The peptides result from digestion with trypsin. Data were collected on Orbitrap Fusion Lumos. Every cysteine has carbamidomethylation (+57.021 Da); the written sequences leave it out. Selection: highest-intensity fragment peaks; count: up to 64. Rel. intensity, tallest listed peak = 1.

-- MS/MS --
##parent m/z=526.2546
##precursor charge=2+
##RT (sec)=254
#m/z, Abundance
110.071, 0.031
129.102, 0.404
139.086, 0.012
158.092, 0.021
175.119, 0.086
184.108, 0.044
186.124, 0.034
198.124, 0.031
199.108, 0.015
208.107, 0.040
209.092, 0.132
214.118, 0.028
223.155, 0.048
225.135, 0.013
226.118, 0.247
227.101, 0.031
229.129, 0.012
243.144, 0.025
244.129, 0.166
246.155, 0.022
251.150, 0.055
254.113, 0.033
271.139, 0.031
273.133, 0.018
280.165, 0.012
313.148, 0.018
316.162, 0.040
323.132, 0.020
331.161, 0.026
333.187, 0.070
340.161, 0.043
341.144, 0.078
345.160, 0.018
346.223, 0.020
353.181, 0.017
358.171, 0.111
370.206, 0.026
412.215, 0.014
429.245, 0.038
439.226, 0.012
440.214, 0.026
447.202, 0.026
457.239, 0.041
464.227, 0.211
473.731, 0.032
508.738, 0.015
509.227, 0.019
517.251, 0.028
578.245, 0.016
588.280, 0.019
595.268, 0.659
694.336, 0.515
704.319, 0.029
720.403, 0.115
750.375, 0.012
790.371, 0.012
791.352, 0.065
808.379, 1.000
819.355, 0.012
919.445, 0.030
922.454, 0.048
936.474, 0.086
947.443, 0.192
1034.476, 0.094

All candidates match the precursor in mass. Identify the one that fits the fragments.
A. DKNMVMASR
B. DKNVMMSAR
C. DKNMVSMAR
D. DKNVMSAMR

DKNVMMSAR, listed as B. Matches (b and y ions) = 10 for A, 12 for B, 9 for C and 10 for D.

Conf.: near certain
Marked peaks: {"808.379": "y7", "595.268": "y5", "694.336": "y6", "226.118": "b2-H2O", "464.227": "y4", "244.129": "b2", "358.171": "b3", "175.119": "y1", "936.474": "y8", "341.144": "b3-NH3", "333.187": "y3", "791.352": "y7-NH3", "340.161": "b3-H2O", "457.239": "b4", "316.162": "y3-NH3", "429.245": "a4", "186.124": "internal NV-CO", "227.101": "b2-NH3", "919.445": "y8-NH3", "517.251": "parent-H2O++", "214.118": "internal NV", "447.202": "y4-NH3", "440.214": "b4-NH3", "243.144": "internal KN", "246.155": "y2", "158.092": "y1-NH3", "588.280": "b5", "345.160": "internal NVM", "578.245": "y5-NH3", "229.129": "y2-NH3", "790.371": "y7-H2O", "439.226": "b4-H2O"}